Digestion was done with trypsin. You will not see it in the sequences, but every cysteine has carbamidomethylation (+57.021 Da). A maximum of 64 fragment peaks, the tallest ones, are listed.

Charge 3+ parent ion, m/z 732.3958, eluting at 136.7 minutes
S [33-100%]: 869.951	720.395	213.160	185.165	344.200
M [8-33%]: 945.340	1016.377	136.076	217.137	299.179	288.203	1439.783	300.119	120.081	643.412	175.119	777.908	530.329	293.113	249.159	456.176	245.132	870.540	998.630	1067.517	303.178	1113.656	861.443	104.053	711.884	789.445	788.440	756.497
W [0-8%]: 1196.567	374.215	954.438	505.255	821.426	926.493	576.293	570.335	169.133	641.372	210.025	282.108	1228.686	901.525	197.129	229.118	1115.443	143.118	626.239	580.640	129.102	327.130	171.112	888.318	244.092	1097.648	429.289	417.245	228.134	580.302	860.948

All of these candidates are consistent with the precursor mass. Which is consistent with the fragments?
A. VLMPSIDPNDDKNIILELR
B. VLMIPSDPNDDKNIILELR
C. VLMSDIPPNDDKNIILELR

Pick B, VLMIPSDPNDDKNIILELR. Matched b and y ions per candidate: 17 for A, 19 for B and 15 for C.

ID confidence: 99%
Assignments: immonium M at 104.05, y1 at 175.12, a2 at 185.17, b2 at 213.16, int. LM-CO at 217.14, int. NI at 228.13, int. LM at 245.13, int. PSD-H2O at 282.11, y2 at 288.20, int. PSD at 300.12, int. DPN at 327.13, b3 at 344.20, y3 at 417.25, y4 at 530.33, int. PSDPND at 626.24, b6 at 641.37, y5 at 643.41, y12-NH3++ at 711.88, y12++ at 720.40, y6 at 756.50, y13++ at 777.91, y14++ at 821.43, y15-H2O++ at 860.95, y15-NH3++ at 861.44, y15++ at 869.95, y7 at 870.54, y16++ at 926.49, y8 at 998.63, y9 at 1113.66, y10 at 1228.69, y12 at 1439.78